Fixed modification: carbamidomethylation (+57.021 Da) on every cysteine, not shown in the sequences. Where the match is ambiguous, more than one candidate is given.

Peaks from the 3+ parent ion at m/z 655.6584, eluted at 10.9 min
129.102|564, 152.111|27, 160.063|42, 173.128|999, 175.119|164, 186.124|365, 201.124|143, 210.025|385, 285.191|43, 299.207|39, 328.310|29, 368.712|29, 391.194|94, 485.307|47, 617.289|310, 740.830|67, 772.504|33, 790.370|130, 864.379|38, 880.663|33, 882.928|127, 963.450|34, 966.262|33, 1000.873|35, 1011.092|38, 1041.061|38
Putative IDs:
1. SLGKVGTRCCTKPESER (highly likely)
Formula: C78H137N27O28S2; Theoretical neutral mass: 1963.9568 Da; Explained intensity: 65%; Backbone bonds with an ion: 6 of 16; Protein's organism: Bos taurus; Observed mass: 1963.953 Da
Fragment annotation: a2 at 173.13; y1 at 175.12; internal GK at 186.12; b2 at 201.12; internal GKV at 285.19; internal LGK at 299.21; y3 at 391.19; b5 at 485.31; y5 at 617.29; y12^2 at 740.83; y13^2 at 790.37; y15^2 at 882.93

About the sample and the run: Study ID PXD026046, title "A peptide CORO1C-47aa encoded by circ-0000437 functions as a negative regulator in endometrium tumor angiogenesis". In terms of species, the sample is from Homo sapiens. Experimental condition: strain: HEC-1-B; material: cells; treatment: anti-HA immunoprecipitation. Peptides were produced with trypsin as the protease. MS/MS on LTQ Orbitrap Elite, fragmentation by HCD.